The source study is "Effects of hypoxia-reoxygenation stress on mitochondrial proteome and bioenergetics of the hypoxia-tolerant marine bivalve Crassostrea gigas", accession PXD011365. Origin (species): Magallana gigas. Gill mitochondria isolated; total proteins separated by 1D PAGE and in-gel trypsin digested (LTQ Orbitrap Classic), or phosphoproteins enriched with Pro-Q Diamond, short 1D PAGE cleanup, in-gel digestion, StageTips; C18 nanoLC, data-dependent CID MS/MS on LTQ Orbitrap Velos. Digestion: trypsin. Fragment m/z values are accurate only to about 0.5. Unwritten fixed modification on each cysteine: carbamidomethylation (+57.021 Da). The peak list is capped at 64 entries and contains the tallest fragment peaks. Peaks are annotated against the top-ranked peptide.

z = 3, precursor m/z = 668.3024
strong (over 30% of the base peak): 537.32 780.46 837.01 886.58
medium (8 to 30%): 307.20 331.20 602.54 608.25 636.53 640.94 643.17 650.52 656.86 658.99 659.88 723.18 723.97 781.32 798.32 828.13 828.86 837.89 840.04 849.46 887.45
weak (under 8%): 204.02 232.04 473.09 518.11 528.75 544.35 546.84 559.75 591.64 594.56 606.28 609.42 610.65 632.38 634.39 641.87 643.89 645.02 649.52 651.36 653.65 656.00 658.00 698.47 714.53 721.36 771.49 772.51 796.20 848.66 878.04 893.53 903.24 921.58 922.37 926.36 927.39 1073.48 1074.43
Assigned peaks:
ion	m/z
y2 +CK	307.20
y5 +SVD	608.25
y6 +D	723.18
y9++ +HNL	544.35
y11++ +QT	658.99
y13++ +NE	780.46
y14++ +L	837.01
y15++ +V	886.58
b2 +CA	232.04
b3 +V	331.20
b11++	640.94
b12++ +D	698.47
y14-H2O++	828.13
b7-NH3	798.32
b15-H2O++	840.04
a2	204.02
Hits:
1. CAVLNEQTHNLDSVDCK [0.99]
Modifications: only the fixed ones
Chemical formula: C80H131N25O31S2
Error: -1.5 ppm
Bond coverage: 8 of 16
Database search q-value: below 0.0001